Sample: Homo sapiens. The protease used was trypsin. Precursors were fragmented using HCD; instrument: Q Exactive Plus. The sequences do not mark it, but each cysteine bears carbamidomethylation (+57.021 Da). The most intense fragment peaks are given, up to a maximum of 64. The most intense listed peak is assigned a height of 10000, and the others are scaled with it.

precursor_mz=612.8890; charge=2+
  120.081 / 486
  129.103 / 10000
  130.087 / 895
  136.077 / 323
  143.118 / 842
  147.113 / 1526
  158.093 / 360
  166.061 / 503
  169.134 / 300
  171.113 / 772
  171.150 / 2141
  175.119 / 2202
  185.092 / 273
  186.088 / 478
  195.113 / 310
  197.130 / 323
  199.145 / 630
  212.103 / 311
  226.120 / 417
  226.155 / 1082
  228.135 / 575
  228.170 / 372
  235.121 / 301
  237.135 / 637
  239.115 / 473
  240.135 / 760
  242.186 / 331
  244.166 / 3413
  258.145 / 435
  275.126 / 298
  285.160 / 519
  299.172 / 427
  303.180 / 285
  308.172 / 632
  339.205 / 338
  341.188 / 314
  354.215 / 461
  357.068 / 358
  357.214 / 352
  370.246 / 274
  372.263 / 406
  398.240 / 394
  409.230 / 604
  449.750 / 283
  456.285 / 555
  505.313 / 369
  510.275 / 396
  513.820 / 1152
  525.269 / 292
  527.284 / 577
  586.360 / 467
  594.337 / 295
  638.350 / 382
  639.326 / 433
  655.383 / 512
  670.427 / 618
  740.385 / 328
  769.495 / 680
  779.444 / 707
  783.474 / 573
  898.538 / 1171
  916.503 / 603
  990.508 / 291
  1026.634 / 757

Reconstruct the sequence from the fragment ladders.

Precursor m/z 612.8890, charge 2+, neutral mass 1223.763 Da.

y ladder (C-terminus first), start = water + proton (19.018):
y1 147.113: +128.095 = K
y2 244.166: +97.053 = P
y3 372.263: +128.097 = K
y ion 670.427: +298.164 = a gap, not read here
y ion 769.495: +99.068 = V
y ion 898.538: +129.043 = E
y ion 1026.634: +128.096 = K
Spacing between the final y ion and MH+: 198.14 = perhaps V + V

b ladder (N-terminus first), start = proton (1.007):
b2 199.145: +198.138 = perhaps V + V
b4 456.285: +257.140 = a gap, perhaps E + K, or R + T

Combined: [198.138]KEV[298.164]KPK. These steps give only the mass of each gap.

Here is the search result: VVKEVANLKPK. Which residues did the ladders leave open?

198.138: VV, 198.137 by calculation
298.164: ANL, 298.164 by calculation
Total: 1223.760 Da calculated, 1223.763 Da from the precursor.

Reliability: near certain
Fragment assignments: 129.10 (y1-H2O) | 130.09 (y1-NH3) | 147.11 (y1) | 171.15 (a2) | 199.15 (b2) | 226.16 (y2-H2O) | 244.17 (y2) | 299.17 (ANL internal) | 339.21 (VKE-H2O internal) | 357.21 (VKE internal) | 372.26 (y3) | 398.24 (VANL internal) | 456.29 (b4) | 513.82 (y9^2) | 670.43 (y6) | 769.50 (y7) | 898.54 (y8) | 1026.63 (y9)